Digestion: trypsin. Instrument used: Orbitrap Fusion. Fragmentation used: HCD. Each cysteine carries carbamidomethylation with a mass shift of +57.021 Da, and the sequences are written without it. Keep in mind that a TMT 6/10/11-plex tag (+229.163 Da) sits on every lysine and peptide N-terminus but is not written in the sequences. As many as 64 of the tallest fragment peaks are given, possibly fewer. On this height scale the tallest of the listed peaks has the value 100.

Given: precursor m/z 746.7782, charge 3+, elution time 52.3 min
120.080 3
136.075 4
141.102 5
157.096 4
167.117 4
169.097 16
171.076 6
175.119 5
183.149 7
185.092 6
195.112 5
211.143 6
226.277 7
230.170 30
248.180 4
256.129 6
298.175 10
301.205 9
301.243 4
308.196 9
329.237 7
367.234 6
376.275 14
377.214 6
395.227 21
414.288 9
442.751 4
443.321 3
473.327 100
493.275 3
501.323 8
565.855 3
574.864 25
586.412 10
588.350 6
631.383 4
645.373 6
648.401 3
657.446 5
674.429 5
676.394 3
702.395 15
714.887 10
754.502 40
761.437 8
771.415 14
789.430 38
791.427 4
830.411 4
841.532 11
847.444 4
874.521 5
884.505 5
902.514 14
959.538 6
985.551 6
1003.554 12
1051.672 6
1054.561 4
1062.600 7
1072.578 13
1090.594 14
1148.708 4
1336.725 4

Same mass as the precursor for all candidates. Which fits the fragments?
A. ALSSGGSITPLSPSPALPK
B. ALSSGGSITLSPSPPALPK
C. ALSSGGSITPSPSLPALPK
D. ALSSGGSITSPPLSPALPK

Selected: D, ALSSGGSITSPPLSPALPK. Looking at matched b and y ions, we get 15 for A, 14 for B, 15 for C and 19 for D.

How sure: 90%
Peaks accounted for:
  141.10 PA-CO internal
  157.10 SP-CO internal
  167.12 PP-CO internal
  169.10 PA internal
  183.15 PL-CO internal
  185.09 SP internal
  195.11 PP internal
  211.14 PL internal
  230.17 intact tag
  256.13 SPA internal
  298.18 PLS internal
  301.21 b1
  308.20 PPL internal
  376.28 y1
  395.23 SPPL internal
  414.29 b2
  473.33 y2
  501.32 b3
  565.86 y9-H2O++
  574.86 y9++
  586.41 y3
  588.35 b4
  645.37 b5
  657.45 y4
  702.40 b6
  754.50 y5
  761.44 a7
  771.42 b7-H2O
  789.43 b7
  841.53 y6
  874.52 a8
  884.51 b8-H2O
  902.51 b8
  985.55 b9-H2O
  1003.55 b9
  1051.67 y8
  1062.60 a10
  1072.58 b10-H2O
  1090.59 b10
  1148.71 y9